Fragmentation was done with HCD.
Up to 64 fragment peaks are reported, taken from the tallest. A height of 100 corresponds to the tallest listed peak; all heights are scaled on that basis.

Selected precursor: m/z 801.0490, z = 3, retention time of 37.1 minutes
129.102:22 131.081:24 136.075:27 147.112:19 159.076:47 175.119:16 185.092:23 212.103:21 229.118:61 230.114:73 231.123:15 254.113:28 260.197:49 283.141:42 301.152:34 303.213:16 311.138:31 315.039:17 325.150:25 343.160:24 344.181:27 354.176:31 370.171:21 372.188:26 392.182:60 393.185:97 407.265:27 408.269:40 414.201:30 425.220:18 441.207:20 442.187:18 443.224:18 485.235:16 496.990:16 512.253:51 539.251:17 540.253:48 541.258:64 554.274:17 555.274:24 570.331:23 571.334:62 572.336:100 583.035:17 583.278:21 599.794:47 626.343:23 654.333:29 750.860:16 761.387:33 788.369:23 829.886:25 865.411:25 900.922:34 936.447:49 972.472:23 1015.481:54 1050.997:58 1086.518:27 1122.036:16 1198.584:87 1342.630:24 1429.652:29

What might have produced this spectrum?
SAAAASAAAASAASGSPGPGEGSAGGEKR [confident, 99%]

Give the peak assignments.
{"y1": 175.12, "y2": 303.21, "y8": 761.39, "y13": 1198.58, "y13²⁺": 599.79, "y15": 1342.63, "y16": 1429.65, "y17²⁺": 750.86, "y19²⁺": 829.89, "y20²⁺": 865.41, "y21²⁺": 900.92, "y22²⁺": 936.45, "y24²⁺": 1015.48, "y25²⁺": 1051.00, "y26²⁺": 1086.52, "y27²⁺": 1122.04, "b2": 159.08, "b3": 230.11, "b4": 301.15, "b5": 372.19, "b13": 972.47, "b3-H2O": 212.10, "b4-H2O": 283.14, "b5-H2O": 354.18, "b6-H2O": 441.21, "b7-H2O": 512.25, "b8-H2O": 583.28, "a2": 131.08, "SP internal": 185.09}

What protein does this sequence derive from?
Transcription intermediary factor 1-beta (TRIM28, Q13263), residues 4 to 32.

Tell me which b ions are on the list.
b2, b3, b4, b5 and b13.

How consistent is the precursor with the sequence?
Theory gives m/z 801.0495; the error is then -0.6 ppm.